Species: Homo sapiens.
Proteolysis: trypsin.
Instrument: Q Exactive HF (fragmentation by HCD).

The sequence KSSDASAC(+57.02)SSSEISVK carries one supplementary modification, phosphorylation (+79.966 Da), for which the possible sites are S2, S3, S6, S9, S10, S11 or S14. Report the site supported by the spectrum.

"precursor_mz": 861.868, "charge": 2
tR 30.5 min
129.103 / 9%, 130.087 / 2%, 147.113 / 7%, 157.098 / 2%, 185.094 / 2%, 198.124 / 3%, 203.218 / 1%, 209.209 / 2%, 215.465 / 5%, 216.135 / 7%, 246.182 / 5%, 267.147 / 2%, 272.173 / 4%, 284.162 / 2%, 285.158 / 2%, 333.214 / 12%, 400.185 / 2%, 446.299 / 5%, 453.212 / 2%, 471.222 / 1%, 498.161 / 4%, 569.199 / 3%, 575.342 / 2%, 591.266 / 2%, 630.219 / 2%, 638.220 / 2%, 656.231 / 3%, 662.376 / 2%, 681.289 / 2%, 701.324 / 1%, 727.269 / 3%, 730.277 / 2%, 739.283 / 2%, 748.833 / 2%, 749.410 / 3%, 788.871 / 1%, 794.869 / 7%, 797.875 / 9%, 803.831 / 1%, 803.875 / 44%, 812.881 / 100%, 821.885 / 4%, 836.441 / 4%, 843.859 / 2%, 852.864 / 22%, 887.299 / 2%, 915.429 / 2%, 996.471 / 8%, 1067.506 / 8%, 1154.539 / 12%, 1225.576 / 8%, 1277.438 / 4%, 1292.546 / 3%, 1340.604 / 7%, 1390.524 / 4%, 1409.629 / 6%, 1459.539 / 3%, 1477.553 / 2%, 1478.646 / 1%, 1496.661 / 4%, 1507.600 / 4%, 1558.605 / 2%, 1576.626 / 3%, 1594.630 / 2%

Putting the modification on S3 matches b2 at 216.135 and y14 at 1507.600; putting it on S2 does not. It is S3, and not S6, that fits y11 at 1154.539, y12 at 1225.576 and y13 at 1340.604. The ions y9 at 996.471, y11 at 1154.539 and y12 at 1225.576 fit S3 and not S9. The location is S3: KSS(+79.97)DASAC(+57.02)SSSEISVK.

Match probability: 98%
Peak annotations:
mz,ion
147.11,y1
246.18,y2
333.21,y3
446.30,y4
575.34,y5
662.38,y6
749.41,y7
836.44,y8
996.47,y9
1067.51,y10
1154.54,y11
1225.58,y12
1340.60,y13
1507.60,y14
1594.63,y15
216.14,b2
498.16,b4
569.20,b5
656.23,b6
727.27,b7
887.30,b8
1277.44,b12
1390.52,b13
1477.55,b14
739.28,b14++
1576.63,b15
129.10,y1-H2O
130.09,y1-NH3
1409.63,y14-H3PO4
1496.66,y15-H3PO4
748.83,y15-H3PO4++
198.12,b2-H2O
285.16,b3-H3PO4
400.19,b4-H3PO4
471.22,b5-H3PO4
638.22,b6-H2O
630.22,b12-H2O++
1292.55,b13-H3PO4
1459.54,b14-H2O
730.28,b14-H2O++
1478.65,b15-H3PO4
1558.61,b15-H2O
812.88,p-H3PO4++
852.86,p-H2O++